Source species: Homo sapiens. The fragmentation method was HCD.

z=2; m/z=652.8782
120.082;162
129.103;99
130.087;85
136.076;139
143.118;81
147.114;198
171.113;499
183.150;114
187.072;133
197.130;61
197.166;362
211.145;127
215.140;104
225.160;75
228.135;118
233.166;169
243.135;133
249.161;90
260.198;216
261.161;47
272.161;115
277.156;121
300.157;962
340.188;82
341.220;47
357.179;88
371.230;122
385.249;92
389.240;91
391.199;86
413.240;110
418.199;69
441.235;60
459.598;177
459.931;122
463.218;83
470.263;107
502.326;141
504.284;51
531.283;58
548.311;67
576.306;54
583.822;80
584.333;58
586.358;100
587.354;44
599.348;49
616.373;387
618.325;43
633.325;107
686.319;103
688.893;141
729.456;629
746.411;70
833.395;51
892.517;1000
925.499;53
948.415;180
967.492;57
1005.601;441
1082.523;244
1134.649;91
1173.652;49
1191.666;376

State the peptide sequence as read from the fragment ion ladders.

The precursor m/z of 652.8782 at charge 2+ translates to a neutral mass of 1303.742 Da.

From a start of water plus a proton (19.018), the y ions read from the C-terminal end:
y1 147.114: +128.096 = K
y2 260.198: +113.084 = L/I
y3 389.240: +129.042 = E
y4 502.326: +113.086 = L/I
y5 616.373: +114.047 = N
y6 729.456: +113.083 = L/I
y7 892.517: +163.061 = Y
y8 1005.601: +113.084 = L/I
y9 1134.649: +129.048 = E
y10 1191.666: +57.017 = G
From: last y ion; to: whole peptide (MH+); difference: 113.08 = L/I

b ladder, read from the N-terminal end, beginning with a proton (1.007):
b2 171.113: +170.106 = a gap that fits A + V, or G + L/I (order open)
b3 300.157: +129.044 = E
b4 413.240: +113.083 = L/I
b5 576.306: +163.066 = Y

The peptide comes out as LGELYLNLEIK, calculated mass 1303.739 Da. Caveat: nothing in these steps tells L from I.

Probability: 99%
Peak identities:
y1 +K: 147.114
y2 +I: 260.198
y3 +E: 389.240
y4 +L: 502.326
y5 +N: 616.373
y6 +L: 729.456
y7 +Y: 892.517
y8 +L: 1005.601
y9 +E: 1134.649
y10 +G: 1191.666
b2 +LG: 171.113
b3 +E: 300.157
b4 +L: 413.240
b5 +Y: 576.306
y1-H2O: 129.103
y1-NH3: 130.087
y3-H2O: 371.230
y5-NH3: 599.348
y10-H2O: 1173.652
a2: 143.118
a3: 272.161
a4: 385.249
a5: 548.311
internal GE: 187.072
internal EL-CO: 215.140
internal LN: 228.135
internal EL: 243.135
internal LY-CO: 249.161
internal LY: 277.156
internal LNL: 341.220
internal NLE: 357.179
internal YLN: 391.199
internal GELY: 463.218
internal LNLE: 470.263
internal LYLN: 504.284
Y immonium: 136.076